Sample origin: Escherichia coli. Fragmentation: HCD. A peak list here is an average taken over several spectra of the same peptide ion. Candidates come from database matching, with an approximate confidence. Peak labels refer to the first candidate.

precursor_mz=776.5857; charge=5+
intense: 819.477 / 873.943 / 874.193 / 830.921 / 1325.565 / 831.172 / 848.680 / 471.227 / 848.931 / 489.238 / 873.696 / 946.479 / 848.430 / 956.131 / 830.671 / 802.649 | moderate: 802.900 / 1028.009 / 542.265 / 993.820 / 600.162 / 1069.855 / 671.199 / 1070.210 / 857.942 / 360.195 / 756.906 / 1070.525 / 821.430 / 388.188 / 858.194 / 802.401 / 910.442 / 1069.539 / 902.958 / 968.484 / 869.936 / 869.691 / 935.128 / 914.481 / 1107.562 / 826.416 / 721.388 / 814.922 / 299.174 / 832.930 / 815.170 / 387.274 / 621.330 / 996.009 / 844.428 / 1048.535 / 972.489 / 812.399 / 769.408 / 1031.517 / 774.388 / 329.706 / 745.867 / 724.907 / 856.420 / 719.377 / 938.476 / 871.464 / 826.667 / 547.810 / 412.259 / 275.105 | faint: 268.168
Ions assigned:
| m/z | ion |
|---|---|
| 471.227 | b4-H2O |
| 489.238 | b4 |
| 946.479 | y16++ |
| 956.131 | y23+++ |
| 1028.009 | y17++ |
| 542.265 | b5-H2O |
| 993.820 | y24+++ |
| 1069.855 | y26+++ isotope |
| 360.195 | a3 |
| 756.906 | y13++ |
| 821.430 | y14++ |
| 388.188 | b3 |
| 910.442 | y22+++ |
| 1069.539 | y26+++ |
| 902.958 | y15++ |
| 914.481 | y16-CH4SO++ |
| 721.388 | y12++ |
| 299.174 | int(ALN) |
| 387.274 | y3 |
| 621.330 | y10++ |
| 996.009 | y17-CH4SO++ |
| 812.399 | y20+++ |
| 1031.517 | y25+++ |
| 329.706 | y5++ |
| 724.907 | y13-CH4SO++ |
| 547.810 | y9++ |
| 412.259 | int(ALNI) |
| 275.105 | b2 |
Rank 1: Q[Gln->pyro-Glu]YITALNIIHYMHDKYSYEASLM[Oxidation]ALHDRDVIR (confidence 99%)
Formula: C174H264N46O51S2 | Intensity explained: 33% | Bonds covered: 19 of 31 | Protein match: Formate acetyltransferase 1 (pflB, P09373) | Organism: Escherichia coli | Order not shown by the fragments: Q1-Y2, A5-L6, Y11-M12, H13-K15, S21-L22, A24-D27, R28-D29, V30-R32